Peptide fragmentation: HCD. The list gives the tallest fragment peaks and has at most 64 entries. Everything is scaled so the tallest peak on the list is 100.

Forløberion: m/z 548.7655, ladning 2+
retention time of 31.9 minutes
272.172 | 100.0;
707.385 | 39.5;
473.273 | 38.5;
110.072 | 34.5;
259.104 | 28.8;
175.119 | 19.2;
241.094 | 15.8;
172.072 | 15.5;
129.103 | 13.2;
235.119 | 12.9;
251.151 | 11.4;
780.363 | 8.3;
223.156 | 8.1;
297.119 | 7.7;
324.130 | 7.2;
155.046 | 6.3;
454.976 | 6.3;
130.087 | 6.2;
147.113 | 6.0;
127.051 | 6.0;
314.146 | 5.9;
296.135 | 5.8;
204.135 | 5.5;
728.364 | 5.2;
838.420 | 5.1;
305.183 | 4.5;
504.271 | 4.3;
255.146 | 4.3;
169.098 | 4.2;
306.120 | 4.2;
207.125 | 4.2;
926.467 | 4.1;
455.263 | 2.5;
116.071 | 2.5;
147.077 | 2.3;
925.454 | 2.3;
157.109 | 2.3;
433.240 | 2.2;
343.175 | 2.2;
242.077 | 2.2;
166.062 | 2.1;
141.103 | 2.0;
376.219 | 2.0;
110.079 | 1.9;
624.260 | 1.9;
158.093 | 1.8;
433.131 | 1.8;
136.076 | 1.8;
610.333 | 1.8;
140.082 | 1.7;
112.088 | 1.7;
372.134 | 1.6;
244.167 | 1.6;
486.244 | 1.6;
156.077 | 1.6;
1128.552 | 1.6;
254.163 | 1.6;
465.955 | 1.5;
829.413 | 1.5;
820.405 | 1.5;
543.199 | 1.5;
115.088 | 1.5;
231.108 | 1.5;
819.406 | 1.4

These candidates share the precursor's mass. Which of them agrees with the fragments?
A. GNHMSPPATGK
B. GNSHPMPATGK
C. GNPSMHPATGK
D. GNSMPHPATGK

D
Tally of matched b and y ions: 8 for A, 10 for B, 9 for C and 12 for D.

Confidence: high
Peak annotations: {"immonium H": 110.07, "y1-H2O": 129.10, "y1-NH3": 130.09, "PA-CO internal": 141.10, "y1": 147.11, "b2-NH3": 155.05, "PA internal": 169.10, "b2": 172.07, "y2": 204.14, "PH-CO internal": 207.13, "a3": 231.11, "PH internal": 235.12, "b3-H2O": 241.09, "b3-NH3": 242.08, "b3": 259.10, "y3": 305.18, "b4-H2O": 372.13, "y4": 376.22, "y5-H2O": 455.26, "y5": 473.27, "y6": 610.33, "b6": 624.26, "y7": 707.39, "y8": 838.42, "y9": 925.45}